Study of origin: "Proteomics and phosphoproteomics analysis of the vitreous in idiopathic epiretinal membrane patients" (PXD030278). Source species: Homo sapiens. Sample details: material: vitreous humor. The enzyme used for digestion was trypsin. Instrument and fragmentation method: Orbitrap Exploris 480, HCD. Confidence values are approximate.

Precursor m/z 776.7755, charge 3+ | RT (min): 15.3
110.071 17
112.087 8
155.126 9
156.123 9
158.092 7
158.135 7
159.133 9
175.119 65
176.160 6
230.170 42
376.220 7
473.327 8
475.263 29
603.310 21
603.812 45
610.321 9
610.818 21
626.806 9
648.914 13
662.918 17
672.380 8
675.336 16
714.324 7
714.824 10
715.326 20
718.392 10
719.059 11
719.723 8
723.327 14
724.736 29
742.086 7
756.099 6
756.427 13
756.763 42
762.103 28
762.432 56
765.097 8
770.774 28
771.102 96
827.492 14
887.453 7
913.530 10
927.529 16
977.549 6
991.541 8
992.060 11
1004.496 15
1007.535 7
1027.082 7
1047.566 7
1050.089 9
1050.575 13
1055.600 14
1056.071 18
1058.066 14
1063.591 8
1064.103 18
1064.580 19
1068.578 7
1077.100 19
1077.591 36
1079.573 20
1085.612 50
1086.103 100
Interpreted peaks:
175.119	y1
475.263	y4
675.336	y6
1004.496	y9
662.918	b5^2
827.492	b8^2
927.529	b10^2
991.541	b11^2
1027.082	b12^2
1077.591	b13^2
158.092	y1-NH3
1068.578	b13-H2O^2
770.774	prec-H2O^3
771.102	prec-NH3^3
112.087	R-NH3 immonium
230.170	whole tag
Putative peptide: [+229.1629]-TK[+229.1629]K[+229.1629]QELSEAEQATR with a sodium ion in place of a proton (+21.982 Da) (unlocalised) (tentative)